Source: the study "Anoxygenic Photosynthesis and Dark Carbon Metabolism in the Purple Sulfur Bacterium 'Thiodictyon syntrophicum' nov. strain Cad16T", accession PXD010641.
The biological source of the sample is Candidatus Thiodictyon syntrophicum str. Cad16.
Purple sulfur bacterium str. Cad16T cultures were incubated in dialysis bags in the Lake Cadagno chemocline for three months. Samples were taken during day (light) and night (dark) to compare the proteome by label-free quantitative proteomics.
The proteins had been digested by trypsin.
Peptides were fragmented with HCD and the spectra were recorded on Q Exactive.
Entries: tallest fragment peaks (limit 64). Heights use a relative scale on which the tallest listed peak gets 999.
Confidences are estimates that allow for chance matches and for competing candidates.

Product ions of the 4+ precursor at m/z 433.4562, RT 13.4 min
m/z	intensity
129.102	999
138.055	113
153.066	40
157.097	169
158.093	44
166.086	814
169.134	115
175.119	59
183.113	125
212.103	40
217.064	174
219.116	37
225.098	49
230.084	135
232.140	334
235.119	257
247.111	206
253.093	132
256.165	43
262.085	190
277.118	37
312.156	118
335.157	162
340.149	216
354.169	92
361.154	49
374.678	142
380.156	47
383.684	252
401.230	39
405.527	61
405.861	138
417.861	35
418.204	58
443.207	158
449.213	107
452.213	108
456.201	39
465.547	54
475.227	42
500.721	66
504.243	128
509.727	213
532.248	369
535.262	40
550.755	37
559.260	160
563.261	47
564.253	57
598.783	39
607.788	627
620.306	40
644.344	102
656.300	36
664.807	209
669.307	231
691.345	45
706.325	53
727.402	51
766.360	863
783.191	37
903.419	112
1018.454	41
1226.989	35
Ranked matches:
#1 GVVM[+15.9949]NPVDHPHGGGEGR - secure, 99%
Molecular formula: C71H111N25O24S
Precursor mass error: +0.1 ppm
Matched intensity: 70%
Bonds covered: 14 of 16
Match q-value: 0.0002
Protein's organism: Candidatus Thiodictyon
Order not fixed by the main ion series: G1-V2, G14-E15
Fragment annotation: a2 129.102, b2 157.097, y1-NH3 158.093, y1 175.119, NP internal 212.103, VM[+15.9949]-CO internal 219.116, DH-CO internal 225.098, y2 232.140, HP internal 235.119, VM[+15.9949] internal 247.111, DH internal 253.093, b3 256.165, M[+15.9949]N internal 262.085, PVD internal 312.156, y7++ 335.157, VM[+15.9949]N internal 361.154, y8-H2O++ 374.678, y8++ 383.684, y12+++ 405.527, y4 418.204, y9-H2O++ 443.207, PVDH internal 449.213, y9++ 452.213, y5 475.227, y10-H2O++ 500.721, y10++ 509.727, y6 532.248, y11++ 559.260, y12-H2O++ 598.783, y12++ 607.788, y13-NH3++ 656.300, y13++ 664.807, y7 669.307, y8 766.360, y9 903.419, y10 1018.454